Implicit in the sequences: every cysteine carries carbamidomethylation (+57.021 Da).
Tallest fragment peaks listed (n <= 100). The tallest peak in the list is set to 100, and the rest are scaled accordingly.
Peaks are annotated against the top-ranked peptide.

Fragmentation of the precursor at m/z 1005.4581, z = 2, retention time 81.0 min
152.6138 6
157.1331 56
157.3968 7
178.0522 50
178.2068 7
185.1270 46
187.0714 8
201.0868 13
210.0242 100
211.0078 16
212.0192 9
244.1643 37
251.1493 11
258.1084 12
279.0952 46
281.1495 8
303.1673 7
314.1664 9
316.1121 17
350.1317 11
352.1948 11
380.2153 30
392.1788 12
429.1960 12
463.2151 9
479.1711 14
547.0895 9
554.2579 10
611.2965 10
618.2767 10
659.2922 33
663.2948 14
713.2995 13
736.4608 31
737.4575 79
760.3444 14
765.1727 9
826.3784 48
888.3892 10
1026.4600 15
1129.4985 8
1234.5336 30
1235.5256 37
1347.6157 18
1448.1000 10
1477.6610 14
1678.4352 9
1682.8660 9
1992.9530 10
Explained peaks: 659.2922 is y6, 760.3444 is y7, 888.3892 is y8, 1234.5336 is y11, 1347.6157 is y12, 185.1270 is b2, 463.2151 is b4, 663.2948 is b6, 1129.4985 is y10-18, 157.1331 is a2, 314.1664 is internal AEL, 316.1121 is internal DAE, 350.1317 is internal YDA, 352.1948 is internal THI, 392.1788 is internal LYD, 429.1960 is internal DAEL, 479.1711 is internal YDAE
Possible sequences:
#1 ALYDAELSQMQTHISDTS (prob. 0.90)
Mods: none; Chemical formula: C84H132N22O33S; Calculated monoisotopic mass: 2008.9048 Da; Bonds covered: 7 of 17; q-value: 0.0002; Specificity: one end was not made by the enzyme

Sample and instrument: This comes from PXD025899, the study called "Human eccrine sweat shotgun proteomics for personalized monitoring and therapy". The sample is from Homo sapiens. The sample: run type: pooled QC. The protease used was trypsin. Instrument = Q Exactive Plus; fragmentation = HCD.